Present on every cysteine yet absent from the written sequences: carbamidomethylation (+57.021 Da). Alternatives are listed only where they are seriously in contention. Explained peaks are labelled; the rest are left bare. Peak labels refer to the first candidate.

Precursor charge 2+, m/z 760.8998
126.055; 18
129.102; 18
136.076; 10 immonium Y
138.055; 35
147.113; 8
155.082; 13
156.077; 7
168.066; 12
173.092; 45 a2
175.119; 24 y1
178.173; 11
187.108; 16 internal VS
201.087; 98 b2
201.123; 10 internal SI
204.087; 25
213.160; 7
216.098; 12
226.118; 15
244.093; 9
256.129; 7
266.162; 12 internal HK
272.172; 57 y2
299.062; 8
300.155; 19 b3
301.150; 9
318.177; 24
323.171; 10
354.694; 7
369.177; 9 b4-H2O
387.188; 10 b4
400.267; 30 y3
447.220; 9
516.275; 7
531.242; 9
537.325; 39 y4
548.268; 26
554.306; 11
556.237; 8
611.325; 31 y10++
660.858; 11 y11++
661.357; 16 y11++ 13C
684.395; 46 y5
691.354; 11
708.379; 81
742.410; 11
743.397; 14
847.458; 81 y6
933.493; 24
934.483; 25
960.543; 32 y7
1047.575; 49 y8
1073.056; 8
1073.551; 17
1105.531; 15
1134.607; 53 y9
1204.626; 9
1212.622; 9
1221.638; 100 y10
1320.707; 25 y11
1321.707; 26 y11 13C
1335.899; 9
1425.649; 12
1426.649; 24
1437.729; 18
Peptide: AEVSSSIYFHKPR
Assignment confidence: 0.99
Chemical formula: C69H105N19O20
Error: +4.4 ppm
Bonds covered: 11 of 12
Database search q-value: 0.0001
From protein: G-protein coupled receptor 37-like 1 (Gpr37l1, Q99JG2)
Location: 457-469
Stretches of unproven order: A1-E2

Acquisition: Recorded for this sample: organism: Mus musculus; material: brain; treatment: hexosaminidase. The digesting enzyme was trypsin. Acquired on Orbitrap Fusion Lumos with HCD.